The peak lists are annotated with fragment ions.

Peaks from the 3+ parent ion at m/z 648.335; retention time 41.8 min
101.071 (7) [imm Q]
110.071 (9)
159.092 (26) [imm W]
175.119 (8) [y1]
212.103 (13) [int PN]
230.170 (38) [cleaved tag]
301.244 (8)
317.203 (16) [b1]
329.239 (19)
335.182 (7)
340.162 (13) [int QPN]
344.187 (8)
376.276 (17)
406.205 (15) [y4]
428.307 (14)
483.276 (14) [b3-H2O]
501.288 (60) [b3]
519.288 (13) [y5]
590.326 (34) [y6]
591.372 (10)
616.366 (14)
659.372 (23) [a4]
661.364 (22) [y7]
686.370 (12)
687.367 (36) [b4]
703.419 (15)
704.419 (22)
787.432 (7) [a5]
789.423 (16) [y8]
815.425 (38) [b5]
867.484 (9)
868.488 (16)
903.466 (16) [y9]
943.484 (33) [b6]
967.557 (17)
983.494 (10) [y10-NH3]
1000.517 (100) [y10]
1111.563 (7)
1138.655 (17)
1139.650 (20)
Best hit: [TMT6plex]-SPSWQQPNQAALSSGR
Conf.: 99%
Modified residues: a TMT 6/10/11-plex tag on the N-terminus
Calculated monoisotopic mass: 1941.9860 Da
Share of listed intensity explained: 70%
Protein match: PDZ and LIM domain 5 (PDLIM5, A0ABI7XWW3)
Measured neutral mass: 1941.983 Da

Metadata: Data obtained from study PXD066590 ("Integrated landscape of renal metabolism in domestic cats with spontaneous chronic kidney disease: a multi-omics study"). The sample material stems from Felis catus. Experimental condition: material: kidney medulla. enzyme=trypsin. Data acquired on Orbitrap Fusion Lumos.